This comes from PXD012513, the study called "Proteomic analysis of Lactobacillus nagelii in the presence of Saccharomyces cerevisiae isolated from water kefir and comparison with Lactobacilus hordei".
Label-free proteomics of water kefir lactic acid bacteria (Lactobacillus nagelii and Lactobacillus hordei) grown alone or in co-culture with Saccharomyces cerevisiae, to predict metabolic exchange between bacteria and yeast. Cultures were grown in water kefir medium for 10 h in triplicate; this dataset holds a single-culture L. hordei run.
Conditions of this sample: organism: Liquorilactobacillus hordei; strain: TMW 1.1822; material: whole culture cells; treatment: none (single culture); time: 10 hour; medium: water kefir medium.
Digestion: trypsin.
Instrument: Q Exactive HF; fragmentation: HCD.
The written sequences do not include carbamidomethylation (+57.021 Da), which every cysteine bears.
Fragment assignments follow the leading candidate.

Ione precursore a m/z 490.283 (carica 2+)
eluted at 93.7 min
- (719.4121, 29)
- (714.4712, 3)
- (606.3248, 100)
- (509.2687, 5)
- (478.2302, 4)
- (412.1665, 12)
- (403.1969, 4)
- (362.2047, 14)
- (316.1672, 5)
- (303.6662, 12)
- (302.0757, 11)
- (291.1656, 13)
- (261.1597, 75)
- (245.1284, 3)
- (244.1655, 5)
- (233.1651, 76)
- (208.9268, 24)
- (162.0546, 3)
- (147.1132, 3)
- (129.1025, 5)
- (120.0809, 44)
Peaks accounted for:
y1 +K	147.1132
y3 +SG	291.1656
y4 +A	362.2047
y5 +F	509.2687
y6 +P	606.3248
y6++	303.6662
y7 +I	719.4121
b2 +FL	261.1597
y1-H2O	129.1025
a2	233.1651
internal PF	245.1284
internal PFA	316.1672
internal PFAS	403.1969
F immonium	120.0809
Proposed peptide: FLIPFASGK
Match probability: 99%
Mods: none | Calculated mass: 978.5539 Da | Matched intensity: 86% | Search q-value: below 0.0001 | Protein's organism: Liquorilactobacillus hordei | Neutral mass: 978.551 Da